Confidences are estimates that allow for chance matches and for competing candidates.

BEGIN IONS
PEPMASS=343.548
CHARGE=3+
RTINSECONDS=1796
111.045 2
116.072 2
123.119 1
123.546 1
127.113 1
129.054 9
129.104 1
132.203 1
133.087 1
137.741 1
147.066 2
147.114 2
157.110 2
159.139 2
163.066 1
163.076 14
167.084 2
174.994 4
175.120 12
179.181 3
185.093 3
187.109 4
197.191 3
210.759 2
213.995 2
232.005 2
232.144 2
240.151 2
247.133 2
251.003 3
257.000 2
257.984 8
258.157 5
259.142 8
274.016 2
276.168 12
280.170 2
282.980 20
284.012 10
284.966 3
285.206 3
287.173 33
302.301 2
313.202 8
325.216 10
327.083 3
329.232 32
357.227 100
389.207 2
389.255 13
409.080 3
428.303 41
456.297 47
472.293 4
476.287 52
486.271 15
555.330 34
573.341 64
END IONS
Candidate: RTVVPSITR (prob. 99%)
Modified residues: none; Elemental formula: C44H81N15O13; Calculated monoisotopic mass: 1027.6138 Da; Backbone bonds with an ion: 7 of 8; Protein match: Armadillo-like helical domain-containing protein 4 (ARMH4, Q86TY3); Observed mass: 1027.622 Da
Peaks accounted for:
ion	m/z
b(3)+	357.23
y(5)+	573.34
y(4)+	476.29
b(4)+	456.30
a(4)+	428.30
y(5)-H2O+	555.33
y(5)++	287.17
a(3)+	329.23
y(3)+	389.26
y(2)+	276.17
y(1)+	175.12
y(2)-NH3+	259.14
b(2)+	258.16
internal PS	185.09
internal PS-H2O	167.08
y(1)-H2O+	157.11

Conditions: The sample was prepared from Homo sapiens. Digestion: trypsin. Fragmented by HCD.